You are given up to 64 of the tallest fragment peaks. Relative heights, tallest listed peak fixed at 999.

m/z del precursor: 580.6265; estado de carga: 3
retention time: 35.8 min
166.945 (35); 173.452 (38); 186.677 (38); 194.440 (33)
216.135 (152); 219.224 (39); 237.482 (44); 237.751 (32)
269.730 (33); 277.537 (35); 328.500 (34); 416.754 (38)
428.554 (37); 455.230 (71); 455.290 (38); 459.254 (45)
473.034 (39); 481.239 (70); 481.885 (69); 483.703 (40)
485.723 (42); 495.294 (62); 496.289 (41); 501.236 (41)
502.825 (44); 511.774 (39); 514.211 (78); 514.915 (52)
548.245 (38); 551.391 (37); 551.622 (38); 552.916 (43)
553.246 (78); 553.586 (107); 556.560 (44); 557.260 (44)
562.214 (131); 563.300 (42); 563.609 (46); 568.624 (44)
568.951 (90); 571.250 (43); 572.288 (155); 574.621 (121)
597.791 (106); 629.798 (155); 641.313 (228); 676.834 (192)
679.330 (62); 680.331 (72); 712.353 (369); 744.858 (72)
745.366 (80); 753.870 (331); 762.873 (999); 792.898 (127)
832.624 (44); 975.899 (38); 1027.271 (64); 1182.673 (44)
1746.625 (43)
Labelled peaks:
* 481.239 = y4+
* 455.230 = y8++
* 597.791 = y11++
* 641.313 = y12++
* 676.834 = y13++
* 712.353 = y14++
* 762.873 = y15++
* 216.135 = b2+
* 459.254 = b5+
* 792.898 = b16++
* 753.870 = y15-H2O++
* 574.621 = precursor-H2O+++
Peptide: SKTAASGVEANSRPLDH
Confidence in the match: very strong, 99%
Molecular formula: C71H118N24O27
Calculated mass: 1738.8598 Da
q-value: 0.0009
Protein match: PDZ and LIM domain protein 1 (PDLIM1, O00151)
Location: 165-181
Taxon: Homo sapiens
Order not shown by the fragments: S1-K2, G7-E9, A10-R13, P14-D16

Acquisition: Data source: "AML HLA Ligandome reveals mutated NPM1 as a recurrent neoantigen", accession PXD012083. organism=Homo sapiens. Which protease was used? None; the peptides were measured undigested. Fragmented by CID.